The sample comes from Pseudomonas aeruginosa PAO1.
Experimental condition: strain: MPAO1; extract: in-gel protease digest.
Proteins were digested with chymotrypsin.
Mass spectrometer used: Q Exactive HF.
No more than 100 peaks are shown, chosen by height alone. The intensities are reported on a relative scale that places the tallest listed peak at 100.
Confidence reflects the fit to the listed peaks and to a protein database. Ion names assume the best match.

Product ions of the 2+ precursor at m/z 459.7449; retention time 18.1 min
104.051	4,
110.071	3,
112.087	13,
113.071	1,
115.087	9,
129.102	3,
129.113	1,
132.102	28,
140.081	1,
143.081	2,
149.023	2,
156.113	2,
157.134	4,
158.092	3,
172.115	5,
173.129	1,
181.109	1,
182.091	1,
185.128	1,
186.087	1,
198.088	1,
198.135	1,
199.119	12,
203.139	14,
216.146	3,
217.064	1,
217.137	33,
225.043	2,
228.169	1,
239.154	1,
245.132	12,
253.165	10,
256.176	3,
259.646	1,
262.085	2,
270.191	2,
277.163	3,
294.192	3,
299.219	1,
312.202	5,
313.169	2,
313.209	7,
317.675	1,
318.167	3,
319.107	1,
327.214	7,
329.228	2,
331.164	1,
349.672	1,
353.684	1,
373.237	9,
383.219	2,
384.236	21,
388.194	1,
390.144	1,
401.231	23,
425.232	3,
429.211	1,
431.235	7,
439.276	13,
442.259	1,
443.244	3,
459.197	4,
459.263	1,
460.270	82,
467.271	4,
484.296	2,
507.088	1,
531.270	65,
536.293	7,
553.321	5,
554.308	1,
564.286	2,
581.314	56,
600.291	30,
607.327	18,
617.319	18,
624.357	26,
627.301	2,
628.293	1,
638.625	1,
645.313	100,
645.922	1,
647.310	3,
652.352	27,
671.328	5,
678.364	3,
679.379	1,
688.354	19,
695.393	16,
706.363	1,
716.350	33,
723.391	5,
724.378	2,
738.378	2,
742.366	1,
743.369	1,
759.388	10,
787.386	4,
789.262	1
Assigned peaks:
- 132.102: y1 +L
- 203.139: y2 +A
- 256.176: b2 +RV
- 327.214: b3 +A
- 384.236: b4 +G
- 531.270: b5 +M[Oxidation]
- 645.313: b6 +N
- 716.350: b7 +A
- 787.386: b8 +A
- 185.128: y2-H2O
- 467.271: b5-CH4SO
- 581.314: b6-CH4SO
- 627.301: b6-H2O
- 652.352: b7-CH4SO
- 349.672: b7-H2O²⁺
- 723.391: b8-CH4SO
- 129.113: a1
- 299.219: a3
- 617.319: a6
- 688.354: a7
- 759.388: a8
- 319.107: GM[Oxidation]N internal
- 390.144: AGM[Oxidation]N internal
- 104.051: immonium M
- 112.087: immonium R-NH3
Sequence: RVAGM[Oxidation]NAAL
Chance of being right: 0.99
PTMs: oxidation on M5 | Formula: C37H67N13O12S | Calculated mass: 917.4753 Da | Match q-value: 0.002 | Protein match: Putative 2C-like protein phosphatase (PA4673.14, C6JW52) | Residues: 29-37 | Precursor neutral mass: 917.475 Da | Cleavage: one end was not made by the enzyme | Residues the ladder does not order: R1-V2